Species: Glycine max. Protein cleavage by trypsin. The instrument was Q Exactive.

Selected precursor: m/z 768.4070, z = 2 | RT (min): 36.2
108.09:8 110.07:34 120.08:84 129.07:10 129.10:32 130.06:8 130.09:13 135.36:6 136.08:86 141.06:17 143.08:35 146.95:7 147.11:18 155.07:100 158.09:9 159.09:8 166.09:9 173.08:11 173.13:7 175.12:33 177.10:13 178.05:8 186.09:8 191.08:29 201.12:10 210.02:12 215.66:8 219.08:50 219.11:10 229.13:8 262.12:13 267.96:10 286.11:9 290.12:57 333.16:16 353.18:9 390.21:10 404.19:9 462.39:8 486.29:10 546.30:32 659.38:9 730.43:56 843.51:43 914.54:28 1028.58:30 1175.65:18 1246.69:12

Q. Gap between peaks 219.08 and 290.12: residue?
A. The residue mass of alanine (A) is 71.04, which matches the gap of 71.04.

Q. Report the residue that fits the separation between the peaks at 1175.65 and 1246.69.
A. The spacing comes out at 71.04. That corresponds to alanine (A), residue mass 71.04.

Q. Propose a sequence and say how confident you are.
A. SMAAFNAIAIGVGSAR - 99%

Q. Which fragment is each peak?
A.
* 175.12 = y1
* 390.21 = y4
* 546.30 = y6
* 659.38 = y7
* 730.43 = y8
* 843.51 = y9
* 914.54 = y10
* 1028.58 = y11
* 1175.65 = y12
* 1246.69 = y13
* 219.08 = b2
* 290.12 = b3
* 158.09 = y1-NH3
* 229.13 = y2-NH3
* 191.08 = a2
* 262.12 = a3
* 143.08 = internal AA
* 186.09 = internal NA
* 219.11 = internal AF
* 333.16 = internal AFN
* 404.19 = internal AAFN
* 120.08 = immonium F